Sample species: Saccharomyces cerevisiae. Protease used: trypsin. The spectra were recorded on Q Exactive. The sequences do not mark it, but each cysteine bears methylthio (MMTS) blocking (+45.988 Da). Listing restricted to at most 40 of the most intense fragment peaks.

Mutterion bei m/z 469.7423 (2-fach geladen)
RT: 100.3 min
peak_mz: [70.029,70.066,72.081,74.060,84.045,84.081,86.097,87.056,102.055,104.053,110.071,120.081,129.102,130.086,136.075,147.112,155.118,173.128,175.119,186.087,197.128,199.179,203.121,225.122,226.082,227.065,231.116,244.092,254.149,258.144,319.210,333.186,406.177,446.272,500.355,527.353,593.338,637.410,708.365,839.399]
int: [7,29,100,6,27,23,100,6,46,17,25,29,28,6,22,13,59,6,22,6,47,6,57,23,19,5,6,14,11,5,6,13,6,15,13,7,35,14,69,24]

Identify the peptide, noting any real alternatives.
VMDFLTGR
Chance of being right: 99%

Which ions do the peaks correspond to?
imm(V) (72.08), imm(T) (74.06), imm(L/I) (86.10), imm(M) (104.05), imm(F) (120.08), y(1) (175.12), a(2) (203.12), b(2) (231.12), y(3) (333.19), y(4) (446.27), y(5) (593.34), y(6) (708.37), y(7) (839.40)

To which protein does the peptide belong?
General transcription and DNA repair factor IIH helicase/translocase subunit XPB/SSL2 (SSL2, Q00578), residues 473 to 480.

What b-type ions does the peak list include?
b2.

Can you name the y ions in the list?
y1, y3, y4, y5, y6 and y7.